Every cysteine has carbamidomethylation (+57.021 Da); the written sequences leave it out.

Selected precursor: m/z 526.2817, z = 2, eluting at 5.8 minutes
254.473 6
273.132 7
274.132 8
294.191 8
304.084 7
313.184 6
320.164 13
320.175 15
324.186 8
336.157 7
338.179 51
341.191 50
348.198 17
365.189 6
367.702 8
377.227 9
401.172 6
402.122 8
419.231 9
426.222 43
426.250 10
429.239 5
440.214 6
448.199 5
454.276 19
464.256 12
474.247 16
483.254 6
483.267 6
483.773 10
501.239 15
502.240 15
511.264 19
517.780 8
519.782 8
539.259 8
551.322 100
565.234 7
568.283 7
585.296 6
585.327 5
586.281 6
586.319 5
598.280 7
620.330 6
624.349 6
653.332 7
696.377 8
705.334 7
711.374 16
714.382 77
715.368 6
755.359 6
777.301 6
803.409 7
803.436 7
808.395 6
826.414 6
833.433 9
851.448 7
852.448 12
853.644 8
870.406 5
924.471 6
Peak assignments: 320.18 [b3-18], 338.18 [b3], 341.19 [y3], 348.20 [internal PLH], 426.22 [y7^2], 454.28 [y4], 474.25 [y8-17^2], 501.24 [b4], 511.26 [internal LHYP], 517.78 [parent-17^2], 551.32 [y5], 598.28 [b5], 711.37 [b6], 714.38 [y6], 851.45 [y7]
Best match: SLHYPLHGK
Confidence: high, 99%
Modifications: none | Error: -11.6 ppm | Intensity explained: 56% | Bonds covered: 5 of 8 | Stretches of unproven order: S1-L2, H7-K9

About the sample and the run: Recorded for this sample: organism: Macaca fascicularis; material: sperm. Protease used: trypsin. Note that the instrument was timsTOF Pro.